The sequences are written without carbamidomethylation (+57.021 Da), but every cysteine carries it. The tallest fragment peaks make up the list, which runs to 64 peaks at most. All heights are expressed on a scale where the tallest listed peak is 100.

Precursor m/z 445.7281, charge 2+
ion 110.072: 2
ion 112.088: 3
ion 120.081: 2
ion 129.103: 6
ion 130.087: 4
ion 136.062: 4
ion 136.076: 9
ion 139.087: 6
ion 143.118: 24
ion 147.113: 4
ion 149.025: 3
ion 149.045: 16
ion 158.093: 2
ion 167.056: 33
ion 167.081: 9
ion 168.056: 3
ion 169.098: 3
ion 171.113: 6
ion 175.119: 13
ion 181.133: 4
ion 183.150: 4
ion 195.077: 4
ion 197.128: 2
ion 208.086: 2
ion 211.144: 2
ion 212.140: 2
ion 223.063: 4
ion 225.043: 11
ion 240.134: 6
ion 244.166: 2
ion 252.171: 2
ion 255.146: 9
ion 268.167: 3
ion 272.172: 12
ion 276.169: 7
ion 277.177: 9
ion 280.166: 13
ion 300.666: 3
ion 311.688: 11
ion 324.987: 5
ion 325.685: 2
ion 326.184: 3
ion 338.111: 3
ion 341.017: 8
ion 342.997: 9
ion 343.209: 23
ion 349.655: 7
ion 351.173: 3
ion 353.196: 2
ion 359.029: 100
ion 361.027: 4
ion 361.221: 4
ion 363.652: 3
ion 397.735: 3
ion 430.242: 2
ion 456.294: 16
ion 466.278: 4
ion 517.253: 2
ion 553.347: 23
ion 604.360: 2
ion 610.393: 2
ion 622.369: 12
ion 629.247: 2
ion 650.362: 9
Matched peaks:
175.119 → y1
272.172 → y2
343.209 → y3
456.294 → y4
553.347 → y5
277.177 → y5^2
171.113 → b2
338.111 → b3
158.093 → y1-NH3
255.146 → y2-NH3
326.184 → y3-NH3
622.369 → y6-H3PO4
311.688 → y6-H3PO4^2
361.221 → y7-H3PO4^2
240.134 → b3-H3PO4
143.118 → a2
112.088 → imm. R-NH3
Sequence: AVS(ph)PLAPR
Confidence in the match: 0.99
Modified residues: phosphorylation on S3 | Chemical formula: C36H64N11O13P | Share of listed intensity explained: 35% | Bonds covered: 6 of 7 | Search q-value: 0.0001 | Neutral mass: 889.442 Da | Stretches of unproven order: A1-V2

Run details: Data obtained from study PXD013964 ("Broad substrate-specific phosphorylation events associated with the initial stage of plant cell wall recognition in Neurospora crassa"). The origin of the sample is Neurospora crassa. Recorded for this sample: strain: FGSC 2489; genotype: wild type; medium: Vogel's salts, pre-grown on 2% sucrose; treatment: cellobiose; dose: 0.5%; time: 2 minute; extract: IMAC phosphopeptide enrichment. Proteolytic enzyme: trypsin. Instrument for these spectra: Q Exactive.